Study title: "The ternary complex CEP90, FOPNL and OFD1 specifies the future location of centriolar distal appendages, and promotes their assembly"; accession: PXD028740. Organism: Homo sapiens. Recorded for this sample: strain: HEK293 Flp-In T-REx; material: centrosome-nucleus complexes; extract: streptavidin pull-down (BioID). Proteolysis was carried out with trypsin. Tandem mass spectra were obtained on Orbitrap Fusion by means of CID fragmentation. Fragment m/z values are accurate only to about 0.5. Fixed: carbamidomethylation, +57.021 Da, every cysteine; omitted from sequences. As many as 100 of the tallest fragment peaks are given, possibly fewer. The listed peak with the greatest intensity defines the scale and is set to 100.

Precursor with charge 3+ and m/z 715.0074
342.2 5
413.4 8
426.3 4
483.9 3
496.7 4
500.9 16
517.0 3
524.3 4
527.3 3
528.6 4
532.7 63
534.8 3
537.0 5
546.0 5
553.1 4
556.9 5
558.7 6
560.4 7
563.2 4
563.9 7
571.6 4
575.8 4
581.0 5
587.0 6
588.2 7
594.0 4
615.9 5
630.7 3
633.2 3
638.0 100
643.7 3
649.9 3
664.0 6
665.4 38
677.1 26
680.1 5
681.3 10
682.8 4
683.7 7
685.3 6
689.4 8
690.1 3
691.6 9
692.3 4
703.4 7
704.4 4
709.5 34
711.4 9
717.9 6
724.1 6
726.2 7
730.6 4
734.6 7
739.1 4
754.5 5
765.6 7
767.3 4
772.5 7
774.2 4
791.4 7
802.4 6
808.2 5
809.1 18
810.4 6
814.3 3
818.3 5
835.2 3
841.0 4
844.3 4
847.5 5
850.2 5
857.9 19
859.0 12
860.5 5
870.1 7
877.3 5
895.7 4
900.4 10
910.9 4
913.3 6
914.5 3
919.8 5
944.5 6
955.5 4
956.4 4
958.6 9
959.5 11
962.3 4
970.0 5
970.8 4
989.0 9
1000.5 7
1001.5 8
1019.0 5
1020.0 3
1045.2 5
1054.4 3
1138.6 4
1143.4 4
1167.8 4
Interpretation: APSSSSNCPPSAPTLDSSKPR, probability 90%
Mods: only the fixed ones; Calculated mass: 2142.0011 Da; Mass error: -0.4 ppm; Explained intensity: 11%; Bond coverage: 5 of 20; From protein: AF4/FMR2 family member 4 (AFF4, Q9UHB7); Organism: Homo sapiens
Fragment annotation: y12-H2O(3+) = 413.4; y9(2+) = 500.9; y13(2+) = 677.1; y6 = 689.4; y20(3+) = 691.6; b8 = 791.4; y7 = 802.4; y9 = 1000.5; b12 = 1143.4